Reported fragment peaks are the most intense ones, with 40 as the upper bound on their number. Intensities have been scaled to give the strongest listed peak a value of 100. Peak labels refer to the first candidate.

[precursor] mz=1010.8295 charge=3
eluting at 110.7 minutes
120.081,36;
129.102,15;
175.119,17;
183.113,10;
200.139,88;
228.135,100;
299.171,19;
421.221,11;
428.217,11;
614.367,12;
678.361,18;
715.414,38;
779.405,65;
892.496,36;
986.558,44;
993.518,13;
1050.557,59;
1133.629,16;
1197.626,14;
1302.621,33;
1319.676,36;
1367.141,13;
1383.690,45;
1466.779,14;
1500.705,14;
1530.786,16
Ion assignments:
175.119 y1 +R
421.221 y3 +VM[Oxidation]
678.361 y6 +SAV
779.405 y7 +T
892.496 y8 +I
1050.557 y10 +GT
1197.626 y11 +F
1383.690 y13 +GE
1530.786 y14 +F
228.135 b2 +NL
299.171 b3 +A
428.217 b4 +E
1500.705 b14
715.414 y7-64
986.558 y10-64
1133.629 y11-64
200.139 a2
120.081 imm(F)
Leading candidate: NLAESATDDELKNVFGEFGTITSAVVM[Oxidation]R
ID confidence: 90%
Elemental formula: C130H208N34O47S | Theoretical neutral mass: 3029.4652 Da | Explained intensity: 82% | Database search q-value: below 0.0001 | From protein: Polyadenylate-binding protein (LOC101261596, A0A3Q7JBV0) | Protein's organism: Solanum lycopersicum

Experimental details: Sample: Solanum lycopersicum. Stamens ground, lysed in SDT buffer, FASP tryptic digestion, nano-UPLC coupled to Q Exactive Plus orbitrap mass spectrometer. Conditions of this sample: strain: Micro-Tom; material: stamens from 10 mm floral buds. enzyme=trypsin.